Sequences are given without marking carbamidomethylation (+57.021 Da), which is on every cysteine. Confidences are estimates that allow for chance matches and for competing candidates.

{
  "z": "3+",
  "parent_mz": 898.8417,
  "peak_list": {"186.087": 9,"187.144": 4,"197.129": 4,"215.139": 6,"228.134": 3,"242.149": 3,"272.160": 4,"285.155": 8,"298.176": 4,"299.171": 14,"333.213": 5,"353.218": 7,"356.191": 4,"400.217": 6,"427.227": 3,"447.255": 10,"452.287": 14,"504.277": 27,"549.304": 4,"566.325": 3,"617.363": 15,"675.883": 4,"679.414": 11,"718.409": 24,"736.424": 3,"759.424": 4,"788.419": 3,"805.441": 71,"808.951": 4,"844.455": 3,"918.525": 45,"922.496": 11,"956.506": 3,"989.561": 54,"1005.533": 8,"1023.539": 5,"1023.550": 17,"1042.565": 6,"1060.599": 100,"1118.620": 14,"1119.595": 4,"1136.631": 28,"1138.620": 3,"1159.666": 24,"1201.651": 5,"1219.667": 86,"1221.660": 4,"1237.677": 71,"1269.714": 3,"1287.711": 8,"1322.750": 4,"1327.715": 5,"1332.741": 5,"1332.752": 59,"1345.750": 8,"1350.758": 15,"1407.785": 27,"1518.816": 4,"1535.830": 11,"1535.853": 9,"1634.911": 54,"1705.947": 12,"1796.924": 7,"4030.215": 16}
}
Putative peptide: (fo)-KPVVNLGGETLTIGQVAAISTIGNSVK, probability 0.30
Peak annotations:
- int(GQ), 186.09
- int(TL-CO), 187.14
- int(PV), 197.13
- int(TL), 215.14
- int(NL), 228.13
- int(VAA), 242.15
- int(TIG), 272.16
- int(NLG), 285.16
- int(IGQ), 299.17
- y3, 333.21
- b3, 353.22
- int(GQVA), 356.19
- int(TIGQ), 400.22
- y4, 447.26
- b4, 452.29
- y5, 504.28
- b5-NH3, 549.30
- b5, 566.33
- y6, 617.36
- b13++, 675.88
- b6, 679.41
- y7, 718.41
- b15-H2O++, 759.42
- y8-NH3, 788.42
- y8, 805.44
- b16-H2O++, 808.95
- y9, 918.53
- b9, 922.50
- y10, 989.56
- b10-H2O, 1005.53
- b10, 1023.55
- y11, 1060.60
- b11-H2O, 1118.62
- b11-NH3, 1119.60
- b11, 1136.63
- y12, 1159.67
- b12-H2O, 1219.67
- b12, 1237.68
- y26++, 1269.71
- y14-NH3, 1327.72
- b13-H2O, 1332.75
- b13, 1350.76
- b14, 1407.79
- b15-NH3, 1518.82
- b15, 1535.85
- b16, 1634.91
- b17, 1705.95

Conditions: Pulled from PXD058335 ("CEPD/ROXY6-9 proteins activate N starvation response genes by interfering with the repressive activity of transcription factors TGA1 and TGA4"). The sample material stems from Arabidopsis thaliana. Experimental condition: strain: Col-0; material: root; treatment: biotin 150 µM, 1 h; extract: streptavidin pull-down of biotinylated proteins. Cleavage enzyme: trypsin. The data come from Q Exactive HF. Multiply charged fragments may be listed at their singly charged m/z, since the data were charge-deconvoluted.